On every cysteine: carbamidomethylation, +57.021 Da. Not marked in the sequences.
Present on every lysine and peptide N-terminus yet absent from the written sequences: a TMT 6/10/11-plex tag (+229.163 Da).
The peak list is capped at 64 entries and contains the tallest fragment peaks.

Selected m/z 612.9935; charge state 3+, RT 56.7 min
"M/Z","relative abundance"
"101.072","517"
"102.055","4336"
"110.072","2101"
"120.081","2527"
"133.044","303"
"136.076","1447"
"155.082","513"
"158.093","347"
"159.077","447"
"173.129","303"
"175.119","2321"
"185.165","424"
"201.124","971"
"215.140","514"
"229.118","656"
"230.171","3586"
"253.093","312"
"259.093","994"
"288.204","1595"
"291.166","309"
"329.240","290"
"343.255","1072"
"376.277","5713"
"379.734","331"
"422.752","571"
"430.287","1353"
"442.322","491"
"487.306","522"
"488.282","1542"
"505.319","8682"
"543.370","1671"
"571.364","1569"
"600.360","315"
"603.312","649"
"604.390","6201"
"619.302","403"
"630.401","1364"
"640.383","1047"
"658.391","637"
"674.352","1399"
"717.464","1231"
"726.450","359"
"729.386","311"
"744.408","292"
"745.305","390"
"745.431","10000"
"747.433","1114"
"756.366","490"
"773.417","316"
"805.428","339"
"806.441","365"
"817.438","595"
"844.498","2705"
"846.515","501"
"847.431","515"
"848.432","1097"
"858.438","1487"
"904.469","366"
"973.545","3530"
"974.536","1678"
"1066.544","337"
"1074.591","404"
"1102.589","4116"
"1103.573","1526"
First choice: IVESM(ox)QSTLDAEIR, 99%
Mods: oxidation on M5
Elemental formula: C74[13C]4H134N19[15N]O28S
Monoisotopic mass: 1835.9502 Da
Error: +4.6 ppm
Matched intensity: 27%
Bond coverage: 11 of 13
Neutral mass: 1835.959 Da
Order taken from the database: T8-L9, A11-E12
Peak labels: 102.055 immonium E, 230.171 intact tag, 175.119 y1, 543.370 a3, 288.204 y2, 571.364 b3, 488.282 y4, 1103.573 b8-H2O, 630.401 a4, 343.255 b1, 640.383 b4-H2O, 603.312 y5, 658.391 b4, 817.438 y7, 101.072 immonium Q, 442.322 b2, 904.469 y8, 158.093 y1-NH3, 805.428 b5

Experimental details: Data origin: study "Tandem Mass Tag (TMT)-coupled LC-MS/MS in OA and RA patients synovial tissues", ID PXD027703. The sample is from Homo sapiens. Sample details: run type: fraction series; material: synovial tissue; mixed groups: rheumatoid arthritis pools and osteoarthritis pools; extract: high pH reversed-phase peptide fraction. The protease used was trypsin. Instrument and fragmentation method: Q Exactive, HCD.